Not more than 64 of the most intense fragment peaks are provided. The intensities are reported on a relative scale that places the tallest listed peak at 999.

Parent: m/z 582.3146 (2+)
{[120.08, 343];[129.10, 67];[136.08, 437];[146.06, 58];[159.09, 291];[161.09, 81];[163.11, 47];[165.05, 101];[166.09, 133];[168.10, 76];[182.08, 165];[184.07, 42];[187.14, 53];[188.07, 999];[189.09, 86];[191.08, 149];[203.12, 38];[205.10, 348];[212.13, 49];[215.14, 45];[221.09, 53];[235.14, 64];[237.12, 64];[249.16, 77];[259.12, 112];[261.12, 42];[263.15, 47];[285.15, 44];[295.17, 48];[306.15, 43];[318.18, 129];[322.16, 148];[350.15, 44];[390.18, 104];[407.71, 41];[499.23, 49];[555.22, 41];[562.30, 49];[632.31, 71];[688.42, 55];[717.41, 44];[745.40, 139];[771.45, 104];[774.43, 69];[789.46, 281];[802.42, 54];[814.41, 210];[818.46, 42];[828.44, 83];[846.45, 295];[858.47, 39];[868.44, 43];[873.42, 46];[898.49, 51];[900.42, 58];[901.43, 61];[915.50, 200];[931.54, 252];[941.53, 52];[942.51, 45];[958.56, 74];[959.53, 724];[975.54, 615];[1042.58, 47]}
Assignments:
159.09: W immonium
161.09: a(2)
189.09: b(2)
205.10: y(1)
318.18: y(2)
632.31: b(5)
688.42: y(5)
745.40: b(6)
771.45: y(6)-18
789.46: y(6)
818.46: a(7)
828.44: b(7)-18
846.45: b(7)
931.54: a(8)
941.53: b(8)-18
942.51: b(8)-17
959.53: b(8)
975.54: y(7)
ID: TSWTRITLW, 99%
Modified residues: none
Error: +1.0 ppm
Share of listed intensity explained: 43%
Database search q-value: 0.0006
Protein match: Lysosomal alpha-glucosidase (GAA, P10253)
Organism: Homo sapiens
Residues the ladder does not order: T1-S2

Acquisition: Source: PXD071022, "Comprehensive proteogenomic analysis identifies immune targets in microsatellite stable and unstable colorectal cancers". The sample was sourced from Homo sapiens. Experimental condition: material: primary tumor tissue (colon); clinical group: colorectal adenocarcinoma; extract: HLA class I peptides (W6/32 immunoprecipitation). There was no protease digestion in this experiment. For these measurements the instrument was Orbitrap Ascend.